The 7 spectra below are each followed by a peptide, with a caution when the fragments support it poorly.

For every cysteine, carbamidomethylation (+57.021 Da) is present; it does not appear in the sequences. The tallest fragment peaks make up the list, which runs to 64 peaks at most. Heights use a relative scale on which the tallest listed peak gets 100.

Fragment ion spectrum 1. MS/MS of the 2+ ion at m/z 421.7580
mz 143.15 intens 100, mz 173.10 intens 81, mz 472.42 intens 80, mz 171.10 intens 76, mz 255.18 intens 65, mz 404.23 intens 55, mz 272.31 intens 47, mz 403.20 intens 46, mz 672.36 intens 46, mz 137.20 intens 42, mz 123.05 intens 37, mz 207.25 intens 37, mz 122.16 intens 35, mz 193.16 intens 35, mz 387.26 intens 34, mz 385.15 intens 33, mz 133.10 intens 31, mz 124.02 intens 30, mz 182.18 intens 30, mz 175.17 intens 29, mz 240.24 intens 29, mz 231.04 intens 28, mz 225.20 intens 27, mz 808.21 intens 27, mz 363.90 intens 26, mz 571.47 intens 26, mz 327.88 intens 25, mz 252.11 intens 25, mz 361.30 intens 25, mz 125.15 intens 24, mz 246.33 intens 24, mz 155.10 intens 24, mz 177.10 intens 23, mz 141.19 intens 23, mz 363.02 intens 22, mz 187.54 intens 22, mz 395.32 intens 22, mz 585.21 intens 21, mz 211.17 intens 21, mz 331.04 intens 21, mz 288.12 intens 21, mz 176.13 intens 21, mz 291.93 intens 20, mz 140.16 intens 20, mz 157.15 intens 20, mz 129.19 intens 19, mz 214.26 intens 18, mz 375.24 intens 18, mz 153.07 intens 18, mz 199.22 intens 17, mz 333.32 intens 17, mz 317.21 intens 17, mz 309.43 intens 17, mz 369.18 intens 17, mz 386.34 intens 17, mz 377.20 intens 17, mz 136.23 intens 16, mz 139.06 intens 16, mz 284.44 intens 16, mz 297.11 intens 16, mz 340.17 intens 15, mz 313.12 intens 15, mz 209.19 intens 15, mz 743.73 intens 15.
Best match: (+42.01)-KVTSLPR
Probability: 98%
Monoisotopic mass: 841.5022 Da
Intensity explained: 26%
Measured neutral mass: 841.501 Da
Fragment ions:
mz 143.15 intens 100 [a1], mz 173.10 intens 81 [n/a], mz 472.42 intens 80 [y4], mz 171.10 intens 76 [b1], mz 255.18 intens 65 [n/a], mz 404.23 intens 55 [n/a], mz 272.31 intens 47 [y2], mz 403.20 intens 46 [n/a], mz 672.36 intens 46 [y6], mz 137.20 intens 42 [n/a], mz 123.05 intens 37 [n/a], mz 207.25 intens 37 [n/a], mz 122.16 intens 35 [n/a], mz 193.16 intens 35 [n/a], mz 387.26 intens 34 [n/a], mz 385.15 intens 33 [y3], mz 133.10 intens 31 [n/a], mz 124.02 intens 30 [n/a], mz 182.18 intens 30 [n/a], mz 175.17 intens 29 [y1], mz 240.24 intens 29 [n/a], mz 231.04 intens 28 [n/a], mz 225.20 intens 27 [n/a], mz 808.21 intens 27 [n/a], mz 363.90 intens 26 [n/a], mz 571.47 intens 26 [b5], mz 327.88 intens 25 [n/a], mz 252.11 intens 25 [b2-H2O], mz 361.30 intens 25 [n/a], mz 125.15 intens 24 [n/a], mz 246.33 intens 24 [n/a], mz 155.10 intens 24 [n/a], mz 177.10 intens 23 [n/a], mz 141.19 intens 23 [n/a], mz 363.02 intens 22 [n/a], mz 187.54 intens 22 [n/a], mz 395.32 intens 22 [n/a], mz 585.21 intens 21 [n/a], mz 211.17 intens 21 [n/a], mz 331.04 intens 21 [n/a], mz 288.12 intens 21 [n/a], mz 176.13 intens 21 [n/a], mz 291.93 intens 20 [n/a], mz 140.16 intens 20 [n/a], mz 157.15 intens 20 [y1-H2O], mz 129.19 intens 19 [n/a], mz 214.26 intens 18 [n/a], mz 375.24 intens 18 [n/a], mz 153.07 intens 18 [n/a], mz 199.22 intens 17 [n/a], mz 333.32 intens 17 [n/a], mz 317.21 intens 17 [n/a], mz 309.43 intens 17 [n/a], mz 369.18 intens 17 [n/a], mz 386.34 intens 17 [n/a], mz 377.20 intens 17 [n/a], mz 136.23 intens 16 [n/a], mz 139.06 intens 16 [n/a], mz 284.44 intens 16 [n/a], mz 297.11 intens 16 [n/a], mz 340.17 intens 15 [n/a], mz 313.12 intens 15 [n/a], mz 209.19 intens 15 [n/a], mz 743.73 intens 15 [n/a].

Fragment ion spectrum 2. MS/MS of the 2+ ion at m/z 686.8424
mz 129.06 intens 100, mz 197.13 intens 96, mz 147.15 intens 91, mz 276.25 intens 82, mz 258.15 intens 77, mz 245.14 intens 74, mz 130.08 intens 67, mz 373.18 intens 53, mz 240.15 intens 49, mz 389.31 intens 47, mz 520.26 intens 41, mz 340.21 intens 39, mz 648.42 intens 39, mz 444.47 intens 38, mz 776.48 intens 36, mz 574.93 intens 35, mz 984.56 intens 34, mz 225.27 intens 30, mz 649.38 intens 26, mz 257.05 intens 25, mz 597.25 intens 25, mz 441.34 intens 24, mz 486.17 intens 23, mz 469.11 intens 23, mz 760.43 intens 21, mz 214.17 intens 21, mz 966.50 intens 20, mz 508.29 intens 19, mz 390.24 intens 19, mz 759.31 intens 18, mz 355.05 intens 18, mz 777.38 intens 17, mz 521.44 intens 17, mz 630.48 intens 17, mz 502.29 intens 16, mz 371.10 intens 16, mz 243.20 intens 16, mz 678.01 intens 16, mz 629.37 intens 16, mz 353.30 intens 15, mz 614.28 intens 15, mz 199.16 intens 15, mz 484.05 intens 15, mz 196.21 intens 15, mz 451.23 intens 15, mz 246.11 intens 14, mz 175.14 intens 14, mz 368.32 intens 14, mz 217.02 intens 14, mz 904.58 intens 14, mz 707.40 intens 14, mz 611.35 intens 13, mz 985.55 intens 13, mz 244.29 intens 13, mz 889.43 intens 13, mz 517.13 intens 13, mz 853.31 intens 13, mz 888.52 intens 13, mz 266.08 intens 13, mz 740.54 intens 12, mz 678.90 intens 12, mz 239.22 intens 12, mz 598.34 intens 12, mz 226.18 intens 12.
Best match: CPDKPKEELEK
Probability: 99%
Monoisotopic mass: 1371.6704 Da
Intensity explained: 28%
Measured neutral mass: 1371.670 Da
Fragment ions:
mz 129.06 intens 100 [n/a], mz 197.13 intens 96 [n/a], mz 147.15 intens 91 [y1], mz 276.25 intens 82 [y2], mz 258.15 intens 77 [b2], mz 245.14 intens 74 [n/a], mz 130.08 intens 67 [n/a], mz 373.18 intens 53 [b3], mz 240.15 intens 49 [b2-H2O], mz 389.31 intens 47 [y3], mz 520.26 intens 41 [n/a], mz 340.21 intens 39 [n/a], mz 648.42 intens 39 [n/a], mz 444.47 intens 38 [n/a], mz 776.48 intens 36 [n/a], mz 574.93 intens 35 [n/a], mz 984.56 intens 34 [b8], mz 225.27 intens 30 [n/a], mz 649.38 intens 26 [n/a], mz 257.05 intens 25 [n/a], mz 597.25 intens 25 [n/a], mz 441.34 intens 24 [n/a], mz 486.17 intens 23 [n/a], mz 469.11 intens 23 [n/a], mz 760.43 intens 21 [n/a], mz 214.17 intens 21 [n/a], mz 966.50 intens 20 [b8-H2O], mz 508.29 intens 19 [n/a], mz 390.24 intens 19 [n/a], mz 759.31 intens 18 [n/a], mz 355.05 intens 18 [n/a], mz 777.38 intens 17 [n/a], mz 521.44 intens 17 [n/a], mz 630.48 intens 17 [n/a], mz 502.29 intens 16 [n/a], mz 371.10 intens 16 [n/a], mz 243.20 intens 16 [n/a], mz 678.01 intens 16 [precursor-H2O^2], mz 629.37 intens 16 [y5-H2O], mz 353.30 intens 15 [n/a], mz 614.28 intens 15 [n/a], mz 199.16 intens 15 [n/a], mz 484.05 intens 15 [n/a], mz 196.21 intens 15 [n/a], mz 451.23 intens 15 [n/a], mz 246.11 intens 14 [n/a], mz 175.14 intens 14 [n/a], mz 368.32 intens 14 [n/a], mz 217.02 intens 14 [n/a], mz 904.58 intens 14 [n/a], mz 707.40 intens 14 [n/a], mz 611.35 intens 13 [n/a], mz 985.55 intens 13 [b8 13C], mz 244.29 intens 13 [n/a], mz 889.43 intens 13 [n/a], mz 517.13 intens 13 [n/a], mz 853.31 intens 13 [n/a], mz 888.52 intens 13 [n/a], mz 266.08 intens 13 [n/a], mz 740.54 intens 12 [n/a], mz 678.90 intens 12 [n/a], mz 239.22 intens 12 [n/a], mz 598.34 intens 12 [n/a], mz 226.18 intens 12 [n/a].

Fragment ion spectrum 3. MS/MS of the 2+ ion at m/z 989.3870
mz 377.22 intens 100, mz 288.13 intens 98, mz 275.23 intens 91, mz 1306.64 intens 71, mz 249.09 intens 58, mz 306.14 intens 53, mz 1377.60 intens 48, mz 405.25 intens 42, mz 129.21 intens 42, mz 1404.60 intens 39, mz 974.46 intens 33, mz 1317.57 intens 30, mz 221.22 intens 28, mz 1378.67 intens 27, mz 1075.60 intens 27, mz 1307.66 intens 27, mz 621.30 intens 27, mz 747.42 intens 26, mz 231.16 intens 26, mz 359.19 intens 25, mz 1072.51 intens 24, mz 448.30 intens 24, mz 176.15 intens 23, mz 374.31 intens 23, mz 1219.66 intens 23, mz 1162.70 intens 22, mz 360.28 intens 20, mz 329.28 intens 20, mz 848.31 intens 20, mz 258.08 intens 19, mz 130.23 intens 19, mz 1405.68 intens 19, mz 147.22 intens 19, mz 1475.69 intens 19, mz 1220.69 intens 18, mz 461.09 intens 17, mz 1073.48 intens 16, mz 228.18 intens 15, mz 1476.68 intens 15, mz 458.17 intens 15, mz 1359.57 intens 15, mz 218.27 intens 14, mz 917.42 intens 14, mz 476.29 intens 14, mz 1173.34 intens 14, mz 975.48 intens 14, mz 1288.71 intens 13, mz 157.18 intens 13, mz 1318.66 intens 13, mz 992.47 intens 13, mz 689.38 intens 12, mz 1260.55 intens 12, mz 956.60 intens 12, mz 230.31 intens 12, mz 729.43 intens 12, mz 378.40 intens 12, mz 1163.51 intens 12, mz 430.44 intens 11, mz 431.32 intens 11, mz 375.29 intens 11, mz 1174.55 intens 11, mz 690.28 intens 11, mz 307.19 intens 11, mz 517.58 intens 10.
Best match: FTGVASGST(+79.97)GSTGS(+79.97)CSVGAK
Probability: 35%
Next best: FTGVASGS(+79.97)TGSTGS(+79.97)CSVGAK, 25%; FTGVASGST(+79.97)GST(+79.97)GSCSVGAK, 10%; FTGVASGSTGS(+79.97)TGS(+79.97)CSVGAK, 10%
Positional isomers that this scan does not fully resolve.
Measured neutral mass: 1976.759 Da
Fragment ions, assuming the first:
mz 377.22 intens 100 [a4], mz 288.13 intens 98 [b3-H2O], mz 275.23 intens 91 [y3], mz 1306.64 intens 71 [n/a], mz 249.09 intens 58 [b2], mz 306.14 intens 53 [b3], mz 1377.60 intens 48 [n/a], mz 405.25 intens 42 [b4], mz 129.21 intens 42 [y1-H2O], mz 1404.60 intens 39 [y15-H3PO4], mz 974.46 intens 33 [n/a], mz 1317.57 intens 30 [y14-H3PO4], mz 221.22 intens 28 [a2], mz 1378.67 intens 27 [n/a], mz 1075.60 intens 27 [n/a], mz 1307.66 intens 27 [n/a], mz 621.30 intens 27 [y6], mz 747.42 intens 26 [y8-H3PO4], mz 231.16 intens 26 [b2-H2O], mz 359.19 intens 25 [n/a], mz 1072.51 intens 24 [n/a], mz 448.30 intens 24 [a5], mz 176.15 intens 23 [n/a], mz 374.31 intens 23 [y4], mz 1219.66 intens 23 [n/a], mz 1162.70 intens 22 [n/a], mz 360.28 intens 20 [n/a], mz 329.28 intens 20 [n/a], mz 848.31 intens 20 [y9-H3PO4], mz 258.08 intens 19 [y3-NH3], mz 130.23 intens 19 [n/a], mz 1405.68 intens 19 [y15-H3PO4 13C], mz 147.22 intens 19 [y1], mz 1475.69 intens 19 [y16-H3PO4], mz 1220.69 intens 18 [n/a], mz 461.09 intens 17 [n/a], mz 1073.48 intens 16 [n/a], mz 228.18 intens 15 [n/a], mz 1476.68 intens 15 [y16-H3PO4 13C], mz 458.17 intens 15 [b5-H2O], mz 1359.57 intens 15 [n/a], mz 218.27 intens 14 [y2], mz 917.42 intens 14 [a10], mz 476.29 intens 14 [b5], mz 1173.34 intens 14 [n/a], mz 975.48 intens 14 [n/a], mz 1288.71 intens 13 [n/a], mz 157.18 intens 13 [n/a], mz 1318.66 intens 13 [y14-H3PO4 13C], mz 992.47 intens 13 [y11-H3PO4], mz 689.38 intens 12 [b8-H2O], mz 1260.55 intens 12 [y13-H3PO4], mz 956.60 intens 12 [n/a], mz 230.31 intens 12 [n/a], mz 729.43 intens 12 [n/a], mz 378.40 intens 12 [n/a], mz 1163.51 intens 12 [n/a], mz 430.44 intens 11 [n/a], mz 431.32 intens 11 [n/a], mz 375.29 intens 11 [n/a], mz 1174.55 intens 11 [n/a], mz 690.28 intens 11 [n/a], mz 307.19 intens 11 [n/a], mz 517.58 intens 10 [n/a].

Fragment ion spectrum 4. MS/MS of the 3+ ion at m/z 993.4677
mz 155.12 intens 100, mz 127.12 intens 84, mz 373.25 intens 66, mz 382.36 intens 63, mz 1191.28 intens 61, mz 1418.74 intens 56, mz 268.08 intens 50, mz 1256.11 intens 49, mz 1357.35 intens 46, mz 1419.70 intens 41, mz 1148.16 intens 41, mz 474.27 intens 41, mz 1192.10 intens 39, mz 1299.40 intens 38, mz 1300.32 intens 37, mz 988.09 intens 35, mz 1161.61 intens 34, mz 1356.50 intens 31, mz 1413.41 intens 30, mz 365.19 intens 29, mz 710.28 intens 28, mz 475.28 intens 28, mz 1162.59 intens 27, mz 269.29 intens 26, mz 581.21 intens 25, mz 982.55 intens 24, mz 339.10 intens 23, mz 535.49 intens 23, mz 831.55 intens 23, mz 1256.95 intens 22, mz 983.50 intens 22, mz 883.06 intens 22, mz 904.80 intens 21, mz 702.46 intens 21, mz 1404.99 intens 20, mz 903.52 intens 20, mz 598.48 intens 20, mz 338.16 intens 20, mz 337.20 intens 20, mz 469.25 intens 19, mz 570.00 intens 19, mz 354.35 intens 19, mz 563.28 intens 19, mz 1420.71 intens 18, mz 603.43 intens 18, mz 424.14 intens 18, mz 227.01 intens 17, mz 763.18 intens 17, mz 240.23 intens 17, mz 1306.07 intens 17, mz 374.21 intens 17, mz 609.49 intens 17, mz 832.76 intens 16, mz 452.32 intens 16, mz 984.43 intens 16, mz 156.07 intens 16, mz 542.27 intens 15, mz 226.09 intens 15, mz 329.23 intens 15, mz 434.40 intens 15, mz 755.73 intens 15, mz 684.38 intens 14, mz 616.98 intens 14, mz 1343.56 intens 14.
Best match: GPLNSESSNQSLCSVGSLSDKEVETPEK
Probability: 99%
Monoisotopic mass: 2977.3822 Da
Intensity explained: 50%
Measured neutral mass: 2977.381 Da
Fragment ions:
mz 155.12 intens 100 [b2], mz 127.12 intens 84 [a2], mz 373.25 intens 66 [y3], mz 382.36 intens 63 [b4], mz 1191.28 intens 61 [y22^2], mz 1418.74 intens 56 [y13], mz 268.08 intens 50 [b3], mz 1256.11 intens 49 [n/a], mz 1357.35 intens 46 [n/a], mz 1419.70 intens 41 [y13 13C], mz 1148.16 intens 41 [n/a], mz 474.27 intens 41 [y4], mz 1192.10 intens 39 [n/a], mz 1299.40 intens 38 [y24^2], mz 1300.32 intens 37 [n/a], mz 988.09 intens 35 [n/a], mz 1161.61 intens 34 [y10], mz 1356.50 intens 31 [y25^2], mz 1413.41 intens 30 [n/a], mz 365.19 intens 29 [b4-NH3], mz 710.28 intens 28 [n/a], mz 475.28 intens 28 [n/a], mz 1162.59 intens 27 [y10 13C], mz 269.29 intens 26 [n/a], mz 581.21 intens 25 [b6-NH3 or y10^2], mz 982.55 intens 24 [n/a], mz 339.10 intens 23 [n/a], mz 535.49 intens 23 [n/a], mz 831.55 intens 23 [n/a], mz 1256.95 intens 22 [n/a], mz 983.50 intens 22 [n/a], mz 883.06 intens 22 [y16^2], mz 904.80 intens 21 [y25^3], mz 702.46 intens 21 [y6], mz 1404.99 intens 20 [n/a], mz 903.52 intens 20 [n/a], mz 598.48 intens 20 [n/a], mz 338.16 intens 20 [n/a], mz 337.20 intens 20 [n/a], mz 469.25 intens 19 [b5], mz 570.00 intens 19 [n/a], mz 354.35 intens 19 [n/a], mz 563.28 intens 19 [n/a], mz 1420.71 intens 18 [n/a], mz 603.43 intens 18 [y5], mz 424.14 intens 18 [n/a], mz 227.01 intens 17 [n/a], mz 763.18 intens 17 [n/a], mz 240.23 intens 17 [a3], mz 1306.07 intens 17 [n/a], mz 374.21 intens 17 [y3 13C], mz 609.49 intens 17 [n/a], mz 832.76 intens 16 [n/a], mz 452.32 intens 16 [b5-NH3], mz 984.43 intens 16 [n/a], mz 156.07 intens 16 [n/a], mz 542.27 intens 15 [n/a], mz 226.09 intens 15 [n/a], mz 329.23 intens 15 [n/a], mz 434.40 intens 15 [n/a], mz 755.73 intens 15 [n/a], mz 684.38 intens 14 [y6-H2O], mz 616.98 intens 14 [n/a], mz 1343.56 intens 14 [n/a].

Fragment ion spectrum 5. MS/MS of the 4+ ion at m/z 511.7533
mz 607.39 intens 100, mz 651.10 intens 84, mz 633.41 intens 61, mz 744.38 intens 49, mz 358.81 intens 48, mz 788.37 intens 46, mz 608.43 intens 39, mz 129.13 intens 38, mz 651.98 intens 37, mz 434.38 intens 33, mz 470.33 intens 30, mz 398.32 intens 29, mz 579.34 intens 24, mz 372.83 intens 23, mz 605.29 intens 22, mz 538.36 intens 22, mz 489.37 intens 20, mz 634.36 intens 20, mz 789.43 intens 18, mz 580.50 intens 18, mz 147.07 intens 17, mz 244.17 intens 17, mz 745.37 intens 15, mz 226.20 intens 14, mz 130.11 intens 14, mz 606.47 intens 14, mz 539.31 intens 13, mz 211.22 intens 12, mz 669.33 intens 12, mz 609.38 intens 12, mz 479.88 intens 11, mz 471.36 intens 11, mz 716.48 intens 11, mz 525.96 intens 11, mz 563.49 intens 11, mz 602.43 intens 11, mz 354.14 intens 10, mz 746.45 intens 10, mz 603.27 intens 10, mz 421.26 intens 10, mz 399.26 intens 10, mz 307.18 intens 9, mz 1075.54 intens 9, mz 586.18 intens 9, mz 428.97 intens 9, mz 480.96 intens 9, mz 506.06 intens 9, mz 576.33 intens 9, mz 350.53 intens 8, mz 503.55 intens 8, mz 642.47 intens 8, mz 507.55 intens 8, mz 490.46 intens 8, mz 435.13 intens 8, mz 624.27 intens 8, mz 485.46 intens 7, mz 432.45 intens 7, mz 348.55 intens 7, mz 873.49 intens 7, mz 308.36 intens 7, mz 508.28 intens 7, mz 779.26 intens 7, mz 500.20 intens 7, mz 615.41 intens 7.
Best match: ETMQILNERLANY(+79.97)LQK
Probability: 30%
Next best: MALIKCISRVQET(+79.97)MQR, 25%
Measured neutral mass: 2042.984 Da
Fragment ions, assuming the first:
mz 607.39 intens 100 [n/a], mz 651.10 intens 84 [n/a], mz 633.41 intens 61 [n/a], mz 744.38 intens 49 [n/a], mz 358.81 intens 48 [b6^2], mz 788.37 intens 46 [n/a], mz 608.43 intens 39 [n/a], mz 129.13 intens 38 [y1-H2O], mz 651.98 intens 37 [n/a], mz 434.38 intens 33 [n/a], mz 470.33 intens 30 [n/a], mz 398.32 intens 29 [n/a], mz 579.34 intens 24 [n/a], mz 372.83 intens 23 [n/a], mz 605.29 intens 22 [n/a], mz 538.36 intens 22 [n/a], mz 489.37 intens 20 [n/a], mz 634.36 intens 20 [n/a], mz 789.43 intens 18 [n/a], mz 580.50 intens 18 [n/a], mz 147.07 intens 17 [y1], mz 244.17 intens 17 [n/a], mz 745.37 intens 15 [n/a], mz 226.20 intens 14 [n/a], mz 130.11 intens 14 [n/a], mz 606.47 intens 14 [n/a], mz 539.31 intens 13 [n/a], mz 211.22 intens 12 [n/a], mz 669.33 intens 12 [n/a], mz 609.38 intens 12 [n/a], mz 479.88 intens 11 [n/a], mz 471.36 intens 11 [n/a], mz 716.48 intens 11 [b6], mz 525.96 intens 11 [n/a], mz 563.49 intens 11 [n/a], mz 602.43 intens 11 [n/a], mz 354.14 intens 10 [n/a], mz 746.45 intens 10 [n/a], mz 603.27 intens 10 [n/a], mz 421.26 intens 10 [n/a], mz 399.26 intens 10 [n/a], mz 307.18 intens 9 [n/a], mz 1075.54 intens 9 [n/a], mz 586.18 intens 9 [b5-NH3], mz 428.97 intens 9 [n/a], mz 480.96 intens 9 [n/a], mz 506.06 intens 9 [n/a], mz 576.33 intens 9 [n/a], mz 350.53 intens 8 [n/a], mz 503.55 intens 8 [n/a], mz 642.47 intens 8 [n/a], mz 507.55 intens 8 [precursor-H2O^4], mz 490.46 intens 8 [n/a], mz 435.13 intens 8 [n/a], mz 624.27 intens 8 [n/a], mz 485.46 intens 7 [n/a], mz 432.45 intens 7 [n/a], mz 348.55 intens 7 [n/a], mz 873.49 intens 7 [n/a], mz 308.36 intens 7 [n/a], mz 508.28 intens 7 [n/a], mz 779.26 intens 7 [n/a], mz 500.20 intens 7 [n/a], mz 615.41 intens 7 [n/a].

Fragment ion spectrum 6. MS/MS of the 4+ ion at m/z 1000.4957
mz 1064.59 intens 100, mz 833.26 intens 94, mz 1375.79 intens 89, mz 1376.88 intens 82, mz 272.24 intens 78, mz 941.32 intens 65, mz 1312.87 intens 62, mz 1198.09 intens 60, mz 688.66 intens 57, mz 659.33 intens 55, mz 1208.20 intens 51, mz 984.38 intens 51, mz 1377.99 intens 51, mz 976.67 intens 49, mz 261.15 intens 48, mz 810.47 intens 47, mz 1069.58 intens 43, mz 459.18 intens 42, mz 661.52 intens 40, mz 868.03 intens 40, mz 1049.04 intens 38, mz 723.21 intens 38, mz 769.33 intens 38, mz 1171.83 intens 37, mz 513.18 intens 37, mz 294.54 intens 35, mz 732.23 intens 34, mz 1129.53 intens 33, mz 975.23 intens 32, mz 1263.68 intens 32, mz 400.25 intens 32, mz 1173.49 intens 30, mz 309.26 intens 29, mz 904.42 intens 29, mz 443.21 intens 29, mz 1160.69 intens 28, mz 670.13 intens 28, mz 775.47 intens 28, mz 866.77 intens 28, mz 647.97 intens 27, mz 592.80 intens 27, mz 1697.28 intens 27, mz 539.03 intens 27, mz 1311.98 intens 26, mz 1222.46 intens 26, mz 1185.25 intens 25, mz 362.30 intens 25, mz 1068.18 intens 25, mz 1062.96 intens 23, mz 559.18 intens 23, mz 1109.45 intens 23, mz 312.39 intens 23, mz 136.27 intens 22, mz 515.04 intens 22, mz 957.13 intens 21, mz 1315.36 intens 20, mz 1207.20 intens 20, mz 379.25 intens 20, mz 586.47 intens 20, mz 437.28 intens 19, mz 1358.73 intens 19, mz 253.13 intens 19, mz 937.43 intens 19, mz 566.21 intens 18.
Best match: unassigned
Measured neutral mass: 3997.954 Da

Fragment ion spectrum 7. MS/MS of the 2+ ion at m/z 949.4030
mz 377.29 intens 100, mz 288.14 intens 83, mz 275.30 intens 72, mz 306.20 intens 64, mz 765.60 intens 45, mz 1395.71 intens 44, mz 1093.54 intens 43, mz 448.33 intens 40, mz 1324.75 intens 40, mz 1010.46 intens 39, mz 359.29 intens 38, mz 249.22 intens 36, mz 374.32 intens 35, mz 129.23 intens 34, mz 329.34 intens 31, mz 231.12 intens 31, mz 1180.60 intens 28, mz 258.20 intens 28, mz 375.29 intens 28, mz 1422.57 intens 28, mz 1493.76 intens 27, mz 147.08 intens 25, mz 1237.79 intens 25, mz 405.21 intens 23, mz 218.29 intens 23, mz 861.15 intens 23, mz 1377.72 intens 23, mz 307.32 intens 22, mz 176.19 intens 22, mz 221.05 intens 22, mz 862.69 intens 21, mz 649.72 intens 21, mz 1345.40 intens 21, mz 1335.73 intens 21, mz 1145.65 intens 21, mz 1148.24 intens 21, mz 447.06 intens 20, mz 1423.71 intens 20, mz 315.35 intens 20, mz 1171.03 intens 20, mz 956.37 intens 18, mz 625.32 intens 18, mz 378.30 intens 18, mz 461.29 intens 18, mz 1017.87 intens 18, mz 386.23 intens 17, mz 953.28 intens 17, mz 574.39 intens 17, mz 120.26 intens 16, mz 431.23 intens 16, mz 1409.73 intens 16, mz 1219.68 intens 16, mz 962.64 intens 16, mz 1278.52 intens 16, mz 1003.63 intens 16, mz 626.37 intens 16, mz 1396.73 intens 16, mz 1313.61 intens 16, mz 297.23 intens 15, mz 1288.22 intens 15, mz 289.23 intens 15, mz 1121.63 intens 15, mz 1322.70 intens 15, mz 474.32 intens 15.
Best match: FTGVASGST(+79.97)GSTGSCSVGAK
Probability: 65%
Next best: FTGVASGS(+79.97)TGSTGSCSVGAK, 25%
Positional isomers that this scan does not fully resolve.
Measured neutral mass: 1896.791 Da
Fragment ions, assuming the first:
mz 377.29 intens 100 [a4], mz 288.14 intens 83 [b3-H2O], mz 275.30 intens 72 [y3], mz 306.20 intens 64 [b3], mz 765.60 intens 45 [y8], mz 1395.71 intens 44 [y16-H3PO4], mz 1093.54 intens 43 [y12-H3PO4], mz 448.33 intens 40 [a5], mz 1324.75 intens 40 [y15-H3PO4], mz 1010.46 intens 39 [y11], mz 359.29 intens 38 [n/a], mz 249.22 intens 36 [b2], mz 374.32 intens 35 [y4], mz 129.23 intens 34 [y1-H2O], mz 329.34 intens 31 [n/a], mz 231.12 intens 31 [b2-H2O], mz 1180.60 intens 28 [y13-H3PO4], mz 258.20 intens 28 [y3-NH3], mz 375.29 intens 28 [n/a], mz 1422.57 intens 28 [y15], mz 1493.76 intens 27 [y16], mz 147.08 intens 25 [y1], mz 1237.79 intens 25 [y14-H3PO4], mz 405.21 intens 23 [b4], mz 218.29 intens 23 [y2], mz 861.15 intens 23 [n/a], mz 1377.72 intens 23 [n/a], mz 307.32 intens 22 [n/a], mz 176.19 intens 22 [n/a], mz 221.05 intens 22 [a2], mz 862.69 intens 21 [n/a], mz 649.72 intens 21 [n/a], mz 1345.40 intens 21 [n/a], mz 1335.73 intens 21 [y14], mz 1145.65 intens 21 [n/a], mz 1148.24 intens 21 [n/a], mz 447.06 intens 20 [n/a], mz 1423.71 intens 20 [y15 13C], mz 315.35 intens 20 [n/a], mz 1171.03 intens 20 [n/a], mz 956.37 intens 18 [n/a], mz 625.32 intens 18 [n/a], mz 378.30 intens 18 [n/a], mz 461.29 intens 18 [y5], mz 1017.87 intens 18 [n/a], mz 386.23 intens 17 [n/a], mz 953.28 intens 17 [y10], mz 574.39 intens 17 [n/a], mz 120.26 intens 16 [n/a], mz 431.23 intens 16 [n/a], mz 1409.73 intens 16 [n/a], mz 1219.68 intens 16 [n/a], mz 962.64 intens 16 [n/a], mz 1278.52 intens 16 [y13], mz 1003.63 intens 16 [n/a], mz 626.37 intens 16 [n/a], mz 1396.73 intens 16 [y16-H3PO4 13C], mz 1313.61 intens 16 [n/a], mz 297.23 intens 15 [n/a], mz 1288.22 intens 15 [n/a], mz 289.23 intens 15 [n/a], mz 1121.63 intens 15 [n/a], mz 1322.70 intens 15 [n/a], mz 474.32 intens 15 [n/a].

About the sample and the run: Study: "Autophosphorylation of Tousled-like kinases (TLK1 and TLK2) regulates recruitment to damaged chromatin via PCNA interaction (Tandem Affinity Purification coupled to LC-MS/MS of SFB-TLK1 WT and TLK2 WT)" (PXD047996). Source species: Homo sapiens. The study asks how Tousled-like kinases TLK1 and TLK2 are recruited to damaged chromatin. This dataset holds tandem affinity purification mass spectrometry of tagged wild-type TLK1 and TLK2 expressed in HEK293T cells to identify their interaction partners. The data come from Orbitrap Fusion. Low-resolution MS/MS; allow 0.5 m/z on fragment masses.